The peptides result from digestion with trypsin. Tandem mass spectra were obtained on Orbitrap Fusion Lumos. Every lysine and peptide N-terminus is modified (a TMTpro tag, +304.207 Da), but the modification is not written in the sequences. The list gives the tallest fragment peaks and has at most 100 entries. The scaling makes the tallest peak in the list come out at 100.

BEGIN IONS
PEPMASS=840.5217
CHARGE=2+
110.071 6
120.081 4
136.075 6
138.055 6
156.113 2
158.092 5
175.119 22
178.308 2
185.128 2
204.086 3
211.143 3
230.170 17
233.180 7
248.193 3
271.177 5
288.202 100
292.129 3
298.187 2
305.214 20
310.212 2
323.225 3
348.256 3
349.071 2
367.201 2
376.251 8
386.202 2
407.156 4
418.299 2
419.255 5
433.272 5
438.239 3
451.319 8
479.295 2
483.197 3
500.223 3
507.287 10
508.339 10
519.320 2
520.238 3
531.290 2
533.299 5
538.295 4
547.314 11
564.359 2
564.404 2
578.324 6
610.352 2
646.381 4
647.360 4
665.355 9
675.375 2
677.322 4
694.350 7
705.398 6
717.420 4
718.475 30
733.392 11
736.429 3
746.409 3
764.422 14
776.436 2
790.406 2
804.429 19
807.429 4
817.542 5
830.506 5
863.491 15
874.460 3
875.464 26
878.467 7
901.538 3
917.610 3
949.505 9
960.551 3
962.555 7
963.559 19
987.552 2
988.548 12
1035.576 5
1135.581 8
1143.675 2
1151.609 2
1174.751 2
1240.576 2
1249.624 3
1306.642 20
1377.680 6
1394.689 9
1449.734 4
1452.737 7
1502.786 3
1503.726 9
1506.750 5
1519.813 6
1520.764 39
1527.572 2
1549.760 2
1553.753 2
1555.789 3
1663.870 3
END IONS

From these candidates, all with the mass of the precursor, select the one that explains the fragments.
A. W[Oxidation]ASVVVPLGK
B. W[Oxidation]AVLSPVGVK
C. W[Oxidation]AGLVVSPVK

A: W[Oxidation]ASVVVPLGK.

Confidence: probable
Peaks accounted for: 451.319 (y1); 508.339 (y2); 718.475 (y4); 817.542 (y5); 507.287 (b1); 578.324 (b2); 665.355 (b3); 764.422 (b4); 863.491 (b5); 962.555 (b6); 746.409 (b4-18); 479.295 (a1); 736.429 (a4); 305.214 (intact tag)